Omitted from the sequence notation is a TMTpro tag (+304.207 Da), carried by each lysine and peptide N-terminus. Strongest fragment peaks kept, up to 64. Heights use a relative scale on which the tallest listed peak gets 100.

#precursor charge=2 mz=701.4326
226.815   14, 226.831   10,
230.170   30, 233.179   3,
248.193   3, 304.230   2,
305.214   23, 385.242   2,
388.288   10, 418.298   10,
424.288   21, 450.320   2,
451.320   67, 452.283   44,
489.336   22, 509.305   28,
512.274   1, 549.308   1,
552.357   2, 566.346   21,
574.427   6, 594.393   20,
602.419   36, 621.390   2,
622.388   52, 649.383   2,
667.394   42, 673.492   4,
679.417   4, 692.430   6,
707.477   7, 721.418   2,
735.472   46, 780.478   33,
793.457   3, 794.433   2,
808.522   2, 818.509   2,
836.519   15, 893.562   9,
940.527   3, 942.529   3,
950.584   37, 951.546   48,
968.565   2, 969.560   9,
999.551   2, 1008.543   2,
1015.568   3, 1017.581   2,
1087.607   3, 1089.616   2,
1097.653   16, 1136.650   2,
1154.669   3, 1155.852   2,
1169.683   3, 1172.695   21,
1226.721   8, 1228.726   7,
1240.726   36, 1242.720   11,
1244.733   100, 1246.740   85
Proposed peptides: {"FGLLTDK": "firm"}
Molecular formula: C53[13C]14H110N10[15N]4O17
Backbone bonds with an ion: 6 of 6
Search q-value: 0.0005
Source protein: NAD-dependent malic enzyme (maeA, Q6MJE4)
Location: 338-344
Taxon: Bdellovibrio bacteriovorus
Precursor neutral mass: 1400.851 Da
Residues the ladder does not order: none
Fragment ions: 305.21 whole tag, 385.24 internal GLLT, 424.29 a1, 451.32 y1, 452.28 b1, 509.31 b2, 566.35 y2, 594.39 a3, 622.39 b3, 649.38 y3-H2O, 667.39 y3, 692.43 prec-H2O^2, 707.48 a4, 735.47 b4, 780.48 y4, 808.52 a5, 818.51 b5-H2O, 836.52 b5, 893.56 y5, 950.58 y6, 951.55 b6

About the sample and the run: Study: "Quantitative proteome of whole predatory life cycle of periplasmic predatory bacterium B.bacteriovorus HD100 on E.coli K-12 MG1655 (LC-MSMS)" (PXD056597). The sample originates from Bdellovibrio bacteriovorus HD100. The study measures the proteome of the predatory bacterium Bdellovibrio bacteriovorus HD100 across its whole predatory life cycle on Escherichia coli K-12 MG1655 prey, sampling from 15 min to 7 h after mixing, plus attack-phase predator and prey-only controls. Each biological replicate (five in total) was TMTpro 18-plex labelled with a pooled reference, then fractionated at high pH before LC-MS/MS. The sample: strain: HD100 and K-12 MG1655; material: cell pellet; genotype: wild type; medium: Ca/HEPES buffer. The proteins were cleaved with trypsin. Acquired on Orbitrap Fusion Lumos.